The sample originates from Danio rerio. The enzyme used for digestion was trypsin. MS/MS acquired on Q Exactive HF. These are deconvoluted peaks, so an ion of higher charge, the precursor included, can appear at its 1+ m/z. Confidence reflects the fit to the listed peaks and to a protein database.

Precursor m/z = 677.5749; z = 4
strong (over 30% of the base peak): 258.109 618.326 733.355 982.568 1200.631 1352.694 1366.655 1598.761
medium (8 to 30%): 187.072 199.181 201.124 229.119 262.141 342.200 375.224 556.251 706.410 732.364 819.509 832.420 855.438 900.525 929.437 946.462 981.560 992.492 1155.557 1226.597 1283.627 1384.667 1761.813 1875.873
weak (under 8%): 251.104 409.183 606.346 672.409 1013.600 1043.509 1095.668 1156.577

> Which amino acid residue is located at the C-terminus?
K, that is, lysine.

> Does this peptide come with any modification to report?
Yes; deamidation on N19.

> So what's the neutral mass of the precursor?
2706.270 Da, from (m/z − 1.00728) × 4.

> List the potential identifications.
AEAHFSLVHYAGTVDYNVN[Deamidated]GWLDK
Conf.: 0.99

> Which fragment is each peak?
1598.761 [b15], 733.355 [y6], 1366.655 [b13-H2O], 618.326 [y5], 832.420 [y7], 1384.667 [b13], 1226.597 [b11], 1875.873 [b17], 375.224 [y3], 992.492 [b9], 946.462 [y8], 1155.557 [b10], 262.141 [y2], 855.438 [b8], 556.251 [b5], 1283.627 [b12], 229.119 [LD internal], 929.437 [y8-NH3], 201.124 [SL internal], 1761.813 [b16], 409.183 [b4]

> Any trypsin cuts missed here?
Zero.